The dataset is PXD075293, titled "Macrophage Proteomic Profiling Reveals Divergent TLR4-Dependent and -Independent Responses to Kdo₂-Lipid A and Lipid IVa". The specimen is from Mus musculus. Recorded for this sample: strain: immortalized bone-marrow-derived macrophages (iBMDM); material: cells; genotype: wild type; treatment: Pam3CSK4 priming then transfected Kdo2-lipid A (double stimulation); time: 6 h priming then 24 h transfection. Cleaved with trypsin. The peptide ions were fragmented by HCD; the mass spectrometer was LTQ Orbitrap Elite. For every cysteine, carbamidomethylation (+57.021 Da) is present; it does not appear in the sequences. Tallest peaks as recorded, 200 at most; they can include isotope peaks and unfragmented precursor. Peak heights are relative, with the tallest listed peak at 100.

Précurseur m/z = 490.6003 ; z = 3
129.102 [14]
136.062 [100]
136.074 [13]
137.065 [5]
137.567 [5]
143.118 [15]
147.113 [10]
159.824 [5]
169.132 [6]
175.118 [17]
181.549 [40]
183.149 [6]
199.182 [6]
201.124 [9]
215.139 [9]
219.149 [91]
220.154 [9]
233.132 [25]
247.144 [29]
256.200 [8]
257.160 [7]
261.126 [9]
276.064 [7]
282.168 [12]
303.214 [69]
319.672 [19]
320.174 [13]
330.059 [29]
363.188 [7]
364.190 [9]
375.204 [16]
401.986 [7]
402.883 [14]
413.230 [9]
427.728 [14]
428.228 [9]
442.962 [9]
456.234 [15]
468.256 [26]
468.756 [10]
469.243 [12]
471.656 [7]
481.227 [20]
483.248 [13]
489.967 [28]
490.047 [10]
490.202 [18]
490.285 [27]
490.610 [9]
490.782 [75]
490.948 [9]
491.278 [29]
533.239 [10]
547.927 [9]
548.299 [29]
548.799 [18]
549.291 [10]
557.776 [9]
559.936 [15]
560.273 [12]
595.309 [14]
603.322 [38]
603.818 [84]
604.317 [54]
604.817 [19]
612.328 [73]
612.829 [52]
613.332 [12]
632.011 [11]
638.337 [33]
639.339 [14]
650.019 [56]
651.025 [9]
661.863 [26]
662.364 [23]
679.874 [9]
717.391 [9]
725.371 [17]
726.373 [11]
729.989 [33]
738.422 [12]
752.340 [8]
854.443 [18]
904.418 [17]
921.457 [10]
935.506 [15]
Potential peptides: {"FVQLQHGEIDKR": 0.99}
Chemical formula: C65H104N20O19
Protein's organism: Mus musculus
Explained peaks: y1 at 175.118, y2 at 303.214, y6 at 717.391, y7 at 854.443, y7^2 at 427.728, y9^2 at 548.299, y10^2 at 612.328, y11^2 at 661.863, b2 at 247.144, b3 at 375.204, y4-18^2 at 257.160, y8-17^2 at 483.248, y10-18^2 at 603.322, y10-17^2 at 603.818, b8-18 at 921.457, a2 at 219.149, a2 isotope at 220.154, y7^2 isotope at 428.228, y9^2 isotope at 548.799, y10-17^2 isotope at 604.317, y10-17^2 2nd isotope at 604.817, y10^2 isotope at 612.829, y10^2 2nd isotope at 613.332, y11^2 isotope at 662.364